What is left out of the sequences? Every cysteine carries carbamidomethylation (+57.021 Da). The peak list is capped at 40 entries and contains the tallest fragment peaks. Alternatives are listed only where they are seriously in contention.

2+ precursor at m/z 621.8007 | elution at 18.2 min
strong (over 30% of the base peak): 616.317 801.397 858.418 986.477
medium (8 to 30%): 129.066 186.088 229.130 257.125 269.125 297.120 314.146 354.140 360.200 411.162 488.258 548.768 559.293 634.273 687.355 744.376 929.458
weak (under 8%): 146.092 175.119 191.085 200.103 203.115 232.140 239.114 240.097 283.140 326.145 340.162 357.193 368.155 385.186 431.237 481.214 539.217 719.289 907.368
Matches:
#1 GAQGAGGGAGAGAGAGR: 99%
PTMs: none
Precursor mass error: +0.6 ppm
Explained intensity: 81%
Bonds covered: 14 of 16
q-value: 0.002
Precursor neutral mass: 1241.587 Da
Residues the ladder does not order: G1-A2, G14-A15
Peak annotations: 858.42 is y12, 986.48 is y14, 616.32 is y8, 801.40 is y11, 929.46 is y13, 297.12 is b4-NH3, 257.13 is b3, 744.38 is y10, 129.07 is b2, 488.26 is y6, 314.15 is b4, 186.09 is internal QG, 687.36 is y9, 360.20 is y4, 559.29 is y7, 229.13 is a3, 240.10 is b3-NH3, 232.14 is y2, 385.19 is b5, 200.10 is internal AQ, 175.12 is y1, 481.21 is b7-H2O, 431.24 is y5, 368.16 is b5-NH3, 539.22 is b8-NH3, 239.11 is b3-H2O

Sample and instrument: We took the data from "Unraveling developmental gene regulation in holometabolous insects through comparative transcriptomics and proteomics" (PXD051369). Organism: Bombyx mori. Conditions of this sample: material: whole animal; time: egg, freshly laid (white); stage: egg. enzyme=trypsin. Acquisition details: instrument Orbitrap Exploris 480, fragmentation HCD.